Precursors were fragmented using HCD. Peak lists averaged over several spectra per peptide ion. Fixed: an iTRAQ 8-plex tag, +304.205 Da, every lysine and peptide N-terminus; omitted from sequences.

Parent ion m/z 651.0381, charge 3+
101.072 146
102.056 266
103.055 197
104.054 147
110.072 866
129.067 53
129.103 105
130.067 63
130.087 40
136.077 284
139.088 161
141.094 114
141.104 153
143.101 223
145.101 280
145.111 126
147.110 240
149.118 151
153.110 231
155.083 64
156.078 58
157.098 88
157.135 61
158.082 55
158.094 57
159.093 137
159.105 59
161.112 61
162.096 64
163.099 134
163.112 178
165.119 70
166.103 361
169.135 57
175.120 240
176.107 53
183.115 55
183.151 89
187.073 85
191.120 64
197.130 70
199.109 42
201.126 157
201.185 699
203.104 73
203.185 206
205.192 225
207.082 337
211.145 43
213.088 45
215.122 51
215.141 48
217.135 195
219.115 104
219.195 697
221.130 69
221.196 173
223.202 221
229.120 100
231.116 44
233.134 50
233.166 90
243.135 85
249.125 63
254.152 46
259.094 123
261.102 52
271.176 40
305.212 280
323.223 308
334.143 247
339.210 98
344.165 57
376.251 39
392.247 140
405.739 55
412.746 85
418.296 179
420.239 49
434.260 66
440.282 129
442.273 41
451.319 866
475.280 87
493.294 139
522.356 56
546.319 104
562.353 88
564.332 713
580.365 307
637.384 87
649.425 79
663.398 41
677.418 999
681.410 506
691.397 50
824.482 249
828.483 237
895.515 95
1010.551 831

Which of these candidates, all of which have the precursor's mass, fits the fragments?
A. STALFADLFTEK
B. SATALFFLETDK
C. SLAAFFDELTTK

Option A: STALFADLFTEK. Matched b and y fragment ions: 11 for A, 4 for B and 4 for C.

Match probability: 0.99
Ions assigned:
mz,ion
102.06,imm(E)
305.21,whole tag
334.14,FAD internal
392.25,b1
405.74,y4-H2O²⁺
451.32,y1
475.28,b2-H2O
493.29,b2
546.32,b3-H2O
562.35,y2-H2O
564.33,b3
580.37,y2
649.43,a4
663.40,y3-H2O
677.42,b4
681.41,y3
824.48,b5
828.48,y4
895.52,b6
1010.55,b7